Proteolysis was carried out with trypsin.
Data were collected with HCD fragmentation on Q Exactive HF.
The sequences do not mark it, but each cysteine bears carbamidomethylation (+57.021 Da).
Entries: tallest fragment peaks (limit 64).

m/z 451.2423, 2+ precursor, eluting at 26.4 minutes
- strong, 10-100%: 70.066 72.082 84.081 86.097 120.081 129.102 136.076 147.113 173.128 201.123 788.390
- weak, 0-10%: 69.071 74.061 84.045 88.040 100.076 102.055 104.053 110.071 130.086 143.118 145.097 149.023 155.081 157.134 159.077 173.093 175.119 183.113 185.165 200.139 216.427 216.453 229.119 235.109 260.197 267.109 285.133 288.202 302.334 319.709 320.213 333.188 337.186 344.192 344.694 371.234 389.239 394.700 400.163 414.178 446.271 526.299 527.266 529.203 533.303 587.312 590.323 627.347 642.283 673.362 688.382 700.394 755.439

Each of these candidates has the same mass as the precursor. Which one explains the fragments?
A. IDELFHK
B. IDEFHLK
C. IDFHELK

Option C: IDFHELK.

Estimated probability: 99%
Explained peaks:
147.11,y(1)
260.20,y(2)
389.24,y(3)
526.30,y(4)
673.36,y(5)
337.19,y(5)^2
788.39,y(6)
394.70,y(6)^2
229.12,b(2)
642.28,b(5)
129.10,y(1)-H2O
130.09,y(1)-NH3
371.23,y(3)-H2O
201.12,a(2)
267.11,int. HE
285.13,int. FH
400.16,int. DFH
414.18,int. FHE
529.20,int. DFHE
84.05,E-H2O immonium
84.08,K-NH3 immonium
86.10,L/I immonium
88.04,D immonium
102.06,E immonium
110.07,H immonium
120.08,F immonium